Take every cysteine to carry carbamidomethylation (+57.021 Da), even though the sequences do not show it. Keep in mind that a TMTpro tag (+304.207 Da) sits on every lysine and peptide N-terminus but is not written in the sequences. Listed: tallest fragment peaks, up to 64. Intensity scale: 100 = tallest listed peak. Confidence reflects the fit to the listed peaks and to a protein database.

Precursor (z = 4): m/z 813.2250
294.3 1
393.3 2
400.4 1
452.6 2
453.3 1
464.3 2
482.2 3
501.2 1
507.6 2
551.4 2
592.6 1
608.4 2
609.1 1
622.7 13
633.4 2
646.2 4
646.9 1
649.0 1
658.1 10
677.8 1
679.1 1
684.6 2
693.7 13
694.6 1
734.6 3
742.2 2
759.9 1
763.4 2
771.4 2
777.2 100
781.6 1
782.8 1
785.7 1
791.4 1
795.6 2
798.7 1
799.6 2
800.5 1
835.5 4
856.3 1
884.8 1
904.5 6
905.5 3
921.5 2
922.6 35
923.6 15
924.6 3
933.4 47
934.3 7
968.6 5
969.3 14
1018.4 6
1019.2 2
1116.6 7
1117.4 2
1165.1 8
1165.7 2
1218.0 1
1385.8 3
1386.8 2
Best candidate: SLQTTSPPVVAPGNENGLAVPVPLRK (99%)
Modified residues: only the fixed ones
Elemental formula: C133[13C]14H247N35[15N]4O42
Mass error: -1.0 ppm
Source protein: Serine/threonine-protein kinase 10 (STK10, O94804)
Position in protein: 387-412
Organism: Homo sapiens
Order taken from the database: S1-Q3, P12-V20, P21-K26
Peak identities: 507.6 y6 2+, 622.7 y15 3+, 633.4 b3, 646.2 y16 3+, 658.1 b10 2+, 693.7 b11 2+, 777.2 y20 3+, 835.5 b5, 904.5 b6-H2O, 922.6 b6, 923.6 b6 13C, 933.4 y15 2+, 1018.4 y17 2+, 1116.6 b8, 1165.7 y8-H2O, 1385.8 b11, 1386.8 b11 13C

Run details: Taxonomy: Homo sapiens. Protein digestion was performed with trypsin. The measurements used Orbitrap Eclipse as the mass spectrometer and CID for fragmentation. Fragments were measured at unit resolution, so match them within 0.5 m/z.